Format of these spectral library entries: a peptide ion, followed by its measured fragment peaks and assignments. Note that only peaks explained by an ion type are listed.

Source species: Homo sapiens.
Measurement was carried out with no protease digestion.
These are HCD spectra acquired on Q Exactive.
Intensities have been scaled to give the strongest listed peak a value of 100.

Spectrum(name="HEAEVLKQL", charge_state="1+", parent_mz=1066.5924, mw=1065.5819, productMz=np.array([84.080,86.096,110.070,242.186,260.160,267.109,300.155,338.147,388.254,413.240,429.196,449.176,467.188,501.338,538.261,548.246,566.257,600.410,651.345,661.333,679.341,729.451,800.486,807.435,917.485,929.526,935.495,1048.579,1049.565]), intensity=np.array([4,4,9,4,3,14,4,6,8,6,3,2,25,6,12,4,77,6,12,5,100,4,16,67,42,5,42,16,18]), ann=["immonium K-17","immonium L/I","immonium H","int(LK)","y2","b2","int(AEV)","b3","y3","int(AEVL)","int(EAEV)","b4-18","b4","y4","a5","b5-18","b5","y5","a6","b6-18","b6","y6","y7","b7","b8-18","y8","b8","precursor-18","precursor-17"])
Assignment confidence: 99%